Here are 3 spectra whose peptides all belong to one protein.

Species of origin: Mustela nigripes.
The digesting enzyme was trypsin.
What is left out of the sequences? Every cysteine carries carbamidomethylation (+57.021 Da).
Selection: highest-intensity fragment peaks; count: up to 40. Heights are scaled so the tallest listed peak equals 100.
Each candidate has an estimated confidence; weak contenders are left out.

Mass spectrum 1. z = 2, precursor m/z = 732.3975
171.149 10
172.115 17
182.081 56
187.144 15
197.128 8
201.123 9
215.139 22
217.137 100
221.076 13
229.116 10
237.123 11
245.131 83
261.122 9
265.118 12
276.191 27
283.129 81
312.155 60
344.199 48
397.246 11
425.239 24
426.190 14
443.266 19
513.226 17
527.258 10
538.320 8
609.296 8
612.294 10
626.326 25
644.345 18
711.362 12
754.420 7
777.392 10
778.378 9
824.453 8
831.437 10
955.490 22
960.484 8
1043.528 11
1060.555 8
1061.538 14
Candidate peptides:
* MIVVSNPVDILTY [99%]
Fragment ions: 217.137 is a2, 245.131 is b2, 283.129 is y2, 312.155 is internal PVD, 182.081 is y1, 344.199 is b3, 626.326 is b6-H2O, 425.239 is internal PVDI, 215.139 is internal LT, 955.490 is b9, 443.266 is b4, 644.345 is b6, 187.144 is internal LT-CO, 265.118 is y2-H2O, 229.116 is internal DI, 201.123 is internal DI-CO, 538.320 is internal PVDIL, 197.128 is internal PV

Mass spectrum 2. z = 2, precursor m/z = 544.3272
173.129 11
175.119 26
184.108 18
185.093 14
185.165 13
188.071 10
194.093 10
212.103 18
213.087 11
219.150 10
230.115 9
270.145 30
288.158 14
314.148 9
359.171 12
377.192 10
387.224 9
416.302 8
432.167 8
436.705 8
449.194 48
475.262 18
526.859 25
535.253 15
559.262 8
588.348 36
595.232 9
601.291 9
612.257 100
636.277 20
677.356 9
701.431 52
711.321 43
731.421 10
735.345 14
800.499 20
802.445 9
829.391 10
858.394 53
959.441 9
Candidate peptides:
* SSLVIITAGAR [99%]
Fragment ions: 701.431 is y7, 588.348 is y6, 270.145 is b3-H2O, 175.119 is y1, 800.499 is y8, 212.103 is internal TAG-H2O, 475.262 is y5, 288.158 is b3, 387.224 is b4, 230.115 is internal TAG

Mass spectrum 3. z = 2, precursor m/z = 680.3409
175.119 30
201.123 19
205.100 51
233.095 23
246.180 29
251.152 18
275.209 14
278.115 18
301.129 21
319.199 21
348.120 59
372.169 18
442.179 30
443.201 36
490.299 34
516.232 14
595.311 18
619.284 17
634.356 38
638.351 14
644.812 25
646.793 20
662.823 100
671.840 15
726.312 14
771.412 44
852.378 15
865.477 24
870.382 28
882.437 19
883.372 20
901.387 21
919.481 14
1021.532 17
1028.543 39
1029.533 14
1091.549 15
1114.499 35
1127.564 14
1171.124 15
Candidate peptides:
* TMDLQHGSPFVK [99%]
Fragment ions: 348.120 is b3, 205.100 is a2, 771.412 is y7, 634.356 is y6, 443.201 is b4-H2O, 1114.499 is b10, 490.299 is y4, 246.180 is y2, 870.382 is b8, 233.095 is b2, 882.437 is y8-NH3, 852.378 is b8-H2O, 671.840 is precursor-NH3++, 726.312 is b6, 1127.564 is y10

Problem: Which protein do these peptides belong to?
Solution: L-lactate dehydrogenase (LOC101686916, A0A8U0NHL0, Mustela putorius).

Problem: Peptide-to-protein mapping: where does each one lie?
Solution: TMDLQHGSPFVK (105-116), SSLVIITAGAR (132-142), MIVVSNPVDILTY (176-188).

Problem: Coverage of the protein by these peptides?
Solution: Residue count: 36 covered of 375 total (10%).